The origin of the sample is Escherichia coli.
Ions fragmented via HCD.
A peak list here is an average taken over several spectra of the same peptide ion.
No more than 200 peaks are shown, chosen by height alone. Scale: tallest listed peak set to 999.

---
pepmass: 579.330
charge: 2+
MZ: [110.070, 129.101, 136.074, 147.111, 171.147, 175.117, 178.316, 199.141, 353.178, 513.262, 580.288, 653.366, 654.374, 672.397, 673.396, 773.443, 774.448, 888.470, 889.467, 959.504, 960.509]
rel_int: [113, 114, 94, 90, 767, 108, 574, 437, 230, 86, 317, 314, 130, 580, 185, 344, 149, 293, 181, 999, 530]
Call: VVADTPVTISR
Est. probability: 99%
PTMs: none
Chemical formula: C50H88N14O17
Monoisotopic mass: 1156.6452 Da
Share of listed intensity explained: 69%
Cleavages seen: 5 of 10
Organism: Escherichia coli
Peak labels: 175.117 -> y1 | 672.397 -> y6 | 773.443 -> y7 | 888.470 -> y8 | 959.504 -> y9 | 199.141 -> b2 | 171.147 -> a2 | 673.396 -> y6 M+1 | 774.448 -> y7 M+1 | 889.467 -> y8 M+1 | 960.509 -> y9 M+1